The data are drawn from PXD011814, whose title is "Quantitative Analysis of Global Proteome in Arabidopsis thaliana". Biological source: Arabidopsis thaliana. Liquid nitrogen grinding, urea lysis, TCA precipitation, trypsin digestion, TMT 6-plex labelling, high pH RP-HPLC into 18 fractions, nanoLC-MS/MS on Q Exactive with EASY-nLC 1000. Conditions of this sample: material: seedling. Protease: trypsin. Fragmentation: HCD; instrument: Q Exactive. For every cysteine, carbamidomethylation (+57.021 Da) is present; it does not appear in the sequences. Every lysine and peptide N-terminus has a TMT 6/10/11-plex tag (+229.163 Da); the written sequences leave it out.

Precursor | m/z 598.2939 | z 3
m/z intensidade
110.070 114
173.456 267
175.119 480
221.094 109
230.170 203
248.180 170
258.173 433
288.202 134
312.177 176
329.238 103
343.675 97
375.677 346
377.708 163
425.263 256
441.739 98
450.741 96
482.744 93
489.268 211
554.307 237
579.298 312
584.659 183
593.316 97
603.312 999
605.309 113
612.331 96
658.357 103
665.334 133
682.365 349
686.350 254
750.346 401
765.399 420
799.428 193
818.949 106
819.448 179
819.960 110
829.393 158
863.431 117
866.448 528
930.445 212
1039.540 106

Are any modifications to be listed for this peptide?
Yes. Modification(s): oxidation on M4 and oxidation on M7.

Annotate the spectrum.
110.070 = imm H, 175.119 = y(1), 230.170 = tag ion, 312.177 = y(2), 329.238 = b(1), 425.263 = y(3), 489.268 = b(2), 554.307 = y(4), 603.312 = b(3), 665.334 = y(5)-17, 682.365 = y(5), 686.350 = b(4)-64, 750.346 = b(4), 765.399 = y(6)-64, 799.428 = b(5)-64, 829.393 = y(6), 863.431 = b(5), 866.448 = y(7)-64, 930.445 = y(7)

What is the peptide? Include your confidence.
VCNM[+15.9949]LTM[+15.9949]QELHR
Estimated probability: 99%
Other candidates: none in contention

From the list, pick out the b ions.
b1, b2, b3, b4 and b5.